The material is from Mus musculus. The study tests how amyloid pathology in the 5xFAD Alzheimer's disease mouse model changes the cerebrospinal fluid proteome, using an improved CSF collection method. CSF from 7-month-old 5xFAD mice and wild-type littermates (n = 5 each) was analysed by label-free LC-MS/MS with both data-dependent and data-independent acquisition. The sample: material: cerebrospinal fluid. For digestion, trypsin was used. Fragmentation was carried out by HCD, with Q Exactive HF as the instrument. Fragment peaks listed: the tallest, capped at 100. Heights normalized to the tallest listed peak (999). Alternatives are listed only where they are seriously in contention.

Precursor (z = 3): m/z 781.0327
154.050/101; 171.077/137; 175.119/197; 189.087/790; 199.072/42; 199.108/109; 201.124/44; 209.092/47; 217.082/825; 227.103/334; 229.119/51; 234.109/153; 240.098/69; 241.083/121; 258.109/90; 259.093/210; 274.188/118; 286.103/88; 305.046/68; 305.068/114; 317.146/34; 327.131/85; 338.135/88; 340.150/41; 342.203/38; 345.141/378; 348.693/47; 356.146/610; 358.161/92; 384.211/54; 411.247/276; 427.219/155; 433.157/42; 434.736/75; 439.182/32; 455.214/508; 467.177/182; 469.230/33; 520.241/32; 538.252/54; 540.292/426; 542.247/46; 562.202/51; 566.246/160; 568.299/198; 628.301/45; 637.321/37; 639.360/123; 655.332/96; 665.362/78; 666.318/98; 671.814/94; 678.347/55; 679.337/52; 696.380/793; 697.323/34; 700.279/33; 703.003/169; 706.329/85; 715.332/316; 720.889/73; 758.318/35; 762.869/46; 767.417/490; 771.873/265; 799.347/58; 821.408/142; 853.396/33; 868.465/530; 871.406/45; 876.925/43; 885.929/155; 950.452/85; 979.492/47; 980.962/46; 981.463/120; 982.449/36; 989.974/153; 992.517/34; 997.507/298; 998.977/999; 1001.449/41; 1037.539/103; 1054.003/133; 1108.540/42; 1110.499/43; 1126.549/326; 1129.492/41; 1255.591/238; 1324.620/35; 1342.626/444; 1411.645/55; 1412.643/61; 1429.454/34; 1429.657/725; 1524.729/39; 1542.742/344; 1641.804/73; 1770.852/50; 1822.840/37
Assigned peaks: 998.98 y(18)^2, 217.08 b(2), 696.38 y(6), 189.09 a(2), 1429.66 y(13), 356.15 int. PEE, 868.47 y(8), 455.21 int. PEEV, 767.42 y(7), 1342.63 y(12), 540.29 y(4), 345.14 b(3), 1542.74 y(14), 227.10 int. PE, 1126.55 y(10), 715.33 y(13)^2, 997.51 y(9), 411.25 y(3), 771.87 y(14)^2, 1255.59 y(11), 259.09 int. EE, 568.30 int. PEEVL, 175.12 y(1), 885.93 y(16)^2, 989.97 y(18)-H2O^2, 821.41 y(15)^2, 1054.00 y(19)-H2O^2, 639.36 y(5), 241.08 int. EE-H2O, 274.19 y(2), 199.11 int. PE-CO, 666.32 y(18)^3, 655.33 int. PEEVLS, 671.81 y(12)^2, 358.16 int. EEV, 258.11 int. EQ, 338.14 int. PEE-H2O, 327.13 b(3)-H2O, 950.45 y(17)^2, 706.33 y(13)-H2O^2, 434.74 y(8)^2, 1641.80 y(15), 240.10 int. EQ-H2O, 1412.64 y(13)-NH3, 799.35 b(7), 1411.65 y(13)-H2O, 384.21 y(7)^2, 229.12 int. EV, 1770.85 y(16), 209.09 int. PE-H2O, 979.49 y(9)-H2O, 348.69 y(6)^2, 762.87 y(14)-H2O^2, 628.30 y(11)^2, 201.12 int. LS, 876.93 y(16)-H2O^2, 1108.54 y(10)-H2O, 199.07 b(2)-H2O, 433.16 int. SSEE, 340.15 int. EEV-H2O, 1524.73 y(14)-H2O, 342.20 int. EVL, 1324.62 y(12)-H2O, 317.15 a(3), 700.28 b(6)
Best candidate: SEQPEEVLSSEEETAGVEHVR
Confidence: almost certain
Alternative assignments: n/a
Modifications: none
Molecular formula: C96H153N27O41
Monoisotopic mass: 2340.0717 Da
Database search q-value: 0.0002
Organism: Mus musculus